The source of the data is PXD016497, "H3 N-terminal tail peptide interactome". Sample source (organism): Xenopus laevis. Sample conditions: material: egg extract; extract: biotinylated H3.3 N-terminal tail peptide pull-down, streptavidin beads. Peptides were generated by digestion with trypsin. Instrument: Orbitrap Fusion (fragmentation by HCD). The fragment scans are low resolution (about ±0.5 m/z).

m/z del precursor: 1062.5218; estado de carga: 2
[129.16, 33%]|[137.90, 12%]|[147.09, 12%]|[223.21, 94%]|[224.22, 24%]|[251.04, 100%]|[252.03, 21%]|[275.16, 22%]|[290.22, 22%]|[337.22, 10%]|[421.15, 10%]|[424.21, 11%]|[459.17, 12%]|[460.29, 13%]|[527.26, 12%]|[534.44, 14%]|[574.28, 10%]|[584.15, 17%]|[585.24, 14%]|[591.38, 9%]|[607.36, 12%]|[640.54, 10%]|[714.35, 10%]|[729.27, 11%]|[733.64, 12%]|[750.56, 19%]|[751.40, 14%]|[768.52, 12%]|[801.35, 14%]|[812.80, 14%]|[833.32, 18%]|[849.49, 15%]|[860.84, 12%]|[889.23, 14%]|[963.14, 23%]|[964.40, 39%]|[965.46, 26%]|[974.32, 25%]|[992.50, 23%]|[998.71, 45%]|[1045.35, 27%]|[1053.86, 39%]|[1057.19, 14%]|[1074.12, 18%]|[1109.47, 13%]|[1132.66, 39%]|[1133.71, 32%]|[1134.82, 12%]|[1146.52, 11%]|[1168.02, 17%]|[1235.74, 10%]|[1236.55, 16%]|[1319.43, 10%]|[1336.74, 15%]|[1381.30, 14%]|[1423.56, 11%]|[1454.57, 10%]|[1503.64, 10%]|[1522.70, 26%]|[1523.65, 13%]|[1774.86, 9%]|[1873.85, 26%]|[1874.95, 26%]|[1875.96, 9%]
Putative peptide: HITSYGETCPGLDQYAIKK
Certainty: 99%
Runners-up: none
Modifications: none
Elemental formula: C94H146N24O30S
Monoisotopic mass: 2123.0357 Da
Precursor error: -3.1 ppm
Share of listed intensity explained: 55%
Cleavages seen: 11 of 18
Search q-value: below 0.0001
Stretches of unproven order: H1-I2, T3-Y5, P10-G11, L12-D13, Q14-Y15, A16-I17
Explained peaks: 147.09 y1, 275.16 y2, 459.17 y4, 750.56 y6, 1132.66 y10, 1235.74 y11, 1336.74 y12, 733.64 y13^2+, 1522.70 y14, 1873.85 y17, 251.04 b2, 889.23 b8, 992.50 b9, 1146.52 b11, 833.32 b15^2+, 129.16 y1-H2O, 421.15 b4-H2O, 584.15 b5-H2O, 974.32 b9-H2O, 223.21 a2, 574.28 a5, 964.40 a9, 1053.86 precursor-H2O^2+, 1133.71 y10 M+1, 1523.65 y14 M+1, 1874.95 y17 M+1